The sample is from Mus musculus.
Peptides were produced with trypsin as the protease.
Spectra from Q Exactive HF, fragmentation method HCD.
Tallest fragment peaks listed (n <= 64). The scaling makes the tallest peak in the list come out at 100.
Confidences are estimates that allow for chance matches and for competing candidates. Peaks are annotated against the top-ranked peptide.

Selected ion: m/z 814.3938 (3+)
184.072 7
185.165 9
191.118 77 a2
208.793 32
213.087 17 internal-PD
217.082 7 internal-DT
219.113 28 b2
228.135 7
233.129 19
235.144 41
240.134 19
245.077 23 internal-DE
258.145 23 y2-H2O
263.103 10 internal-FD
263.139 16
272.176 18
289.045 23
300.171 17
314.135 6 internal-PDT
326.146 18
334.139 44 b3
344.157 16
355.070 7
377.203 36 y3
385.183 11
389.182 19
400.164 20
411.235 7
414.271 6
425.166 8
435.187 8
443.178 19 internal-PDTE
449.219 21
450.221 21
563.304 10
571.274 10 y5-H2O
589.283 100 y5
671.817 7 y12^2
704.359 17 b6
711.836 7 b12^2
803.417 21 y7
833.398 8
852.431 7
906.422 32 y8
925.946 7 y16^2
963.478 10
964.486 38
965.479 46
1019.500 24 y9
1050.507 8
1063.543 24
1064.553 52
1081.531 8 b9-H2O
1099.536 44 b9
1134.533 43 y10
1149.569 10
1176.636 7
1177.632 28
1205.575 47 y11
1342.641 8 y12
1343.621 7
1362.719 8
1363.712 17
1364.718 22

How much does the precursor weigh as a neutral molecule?
2440.160 Da, which is the difference m/z − 1.00728 multiplied by 3.

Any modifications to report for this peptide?
No, nothing to report.

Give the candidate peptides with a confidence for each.
1. AFDEKLFTFHADICTLPDTEK [99%]

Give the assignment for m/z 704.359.
At m/z 704.359: b6, corresponding to the first 6 residues (AFDEKL), charge 1+.

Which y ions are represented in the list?
y3, y5, y7, y8, y9, y10, y11, y12 and y16.

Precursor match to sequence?
Calculation gives m/z 814.3946, hence an error of -1.0 ppm.